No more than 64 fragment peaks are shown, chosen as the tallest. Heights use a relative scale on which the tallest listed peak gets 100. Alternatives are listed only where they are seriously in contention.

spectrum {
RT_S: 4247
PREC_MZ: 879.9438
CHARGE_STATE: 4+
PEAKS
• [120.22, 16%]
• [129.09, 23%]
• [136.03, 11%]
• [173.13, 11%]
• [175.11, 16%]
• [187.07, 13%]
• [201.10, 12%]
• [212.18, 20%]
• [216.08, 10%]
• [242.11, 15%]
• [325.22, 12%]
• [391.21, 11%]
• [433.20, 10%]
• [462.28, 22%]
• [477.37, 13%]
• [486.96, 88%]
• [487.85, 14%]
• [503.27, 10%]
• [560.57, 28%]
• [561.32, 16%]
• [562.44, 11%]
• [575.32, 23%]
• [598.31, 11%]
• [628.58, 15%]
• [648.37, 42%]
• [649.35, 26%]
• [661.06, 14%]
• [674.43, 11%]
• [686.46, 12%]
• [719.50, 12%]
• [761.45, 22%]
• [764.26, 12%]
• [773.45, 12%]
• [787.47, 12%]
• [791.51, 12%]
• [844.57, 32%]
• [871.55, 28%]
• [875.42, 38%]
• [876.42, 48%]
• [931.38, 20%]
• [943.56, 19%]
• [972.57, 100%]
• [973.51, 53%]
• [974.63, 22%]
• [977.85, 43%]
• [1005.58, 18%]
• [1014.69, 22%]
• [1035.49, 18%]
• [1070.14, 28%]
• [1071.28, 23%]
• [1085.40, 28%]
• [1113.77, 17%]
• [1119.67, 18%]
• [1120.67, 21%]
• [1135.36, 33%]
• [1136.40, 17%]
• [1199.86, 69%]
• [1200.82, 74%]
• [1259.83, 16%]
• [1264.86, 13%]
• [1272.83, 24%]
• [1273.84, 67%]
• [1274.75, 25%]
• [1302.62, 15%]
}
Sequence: SKPSYEVLTVQEPPRIEDAEEFPNLSVASER (99%)
Modified residues: none
Molecular formula: C154H242N40O54
Precursor mass error: +1.2 ppm
Matched intensity: 46%
Backbone bonds with an ion: 15 of 30
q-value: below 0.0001
Species: Mus musculus
Residues whose order the peaks leave open: S1-K2, P3-V7, L8-T9, V10-E12, P13-E17, A19-E20, S26-V27, S29-E30
Peak assignments: immonium F (120.22); immonium Y (136.03); y1+ (175.11); b2+ (216.08); y3+ (391.21); y4+ (462.28); y9++ (486.96); b9++ (503.27); y10++ (560.57); y6+ (648.37); b6-H2O+ (674.43); y19+++ (719.50); y7+ (761.45); b7-H2O+ (773.45); b7+ (791.51); y8+ (875.42); y9+ (972.57); y9+ M+1 (973.51); b17++ (977.85); b9+ (1005.58); b18++ (1035.49); y10+ (1119.67); b20++ (1135.36); b21++ (1199.86)

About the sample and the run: Taxonomy: Mus musculus. Sample conditions: strain: TX1072 female embryonic stem cell line or derived clone; material: embryonic stem cell nuclear extract; extract: anti-FLAG immunoprecipitation, on-bead digest. Protease used: trypsin. How were the spectra acquired? On Orbitrap Fusion, using HCD. The fragment scans are low resolution (about ±0.5 m/z).